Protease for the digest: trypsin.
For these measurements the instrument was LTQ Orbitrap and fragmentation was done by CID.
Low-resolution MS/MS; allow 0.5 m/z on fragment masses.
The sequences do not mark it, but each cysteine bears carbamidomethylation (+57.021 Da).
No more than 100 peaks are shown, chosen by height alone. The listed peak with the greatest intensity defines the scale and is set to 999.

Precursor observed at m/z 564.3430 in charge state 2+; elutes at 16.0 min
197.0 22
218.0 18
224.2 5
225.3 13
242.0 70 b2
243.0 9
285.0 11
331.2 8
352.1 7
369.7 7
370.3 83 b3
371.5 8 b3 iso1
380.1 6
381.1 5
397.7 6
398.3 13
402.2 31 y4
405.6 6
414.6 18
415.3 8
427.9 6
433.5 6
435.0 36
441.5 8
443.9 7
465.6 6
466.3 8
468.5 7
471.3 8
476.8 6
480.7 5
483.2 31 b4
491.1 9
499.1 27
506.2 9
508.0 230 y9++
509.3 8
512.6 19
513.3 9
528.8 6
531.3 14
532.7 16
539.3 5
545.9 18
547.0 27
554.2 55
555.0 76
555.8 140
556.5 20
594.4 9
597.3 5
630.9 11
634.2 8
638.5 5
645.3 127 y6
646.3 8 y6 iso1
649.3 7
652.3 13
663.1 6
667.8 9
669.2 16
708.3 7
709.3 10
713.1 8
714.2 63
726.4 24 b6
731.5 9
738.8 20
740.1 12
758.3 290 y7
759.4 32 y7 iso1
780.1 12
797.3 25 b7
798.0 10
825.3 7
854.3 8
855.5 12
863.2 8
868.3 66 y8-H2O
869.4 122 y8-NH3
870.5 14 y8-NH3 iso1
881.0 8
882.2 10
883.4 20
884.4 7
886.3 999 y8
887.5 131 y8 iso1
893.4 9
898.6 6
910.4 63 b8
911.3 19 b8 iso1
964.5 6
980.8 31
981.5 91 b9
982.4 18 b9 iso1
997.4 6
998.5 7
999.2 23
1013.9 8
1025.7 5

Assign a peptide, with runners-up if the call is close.
IKQINEALAK (confidence 0.99)

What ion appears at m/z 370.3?
m/z 370.3 corresponds to b3, i.e. the first 3 residues (IKQ), charge 1+.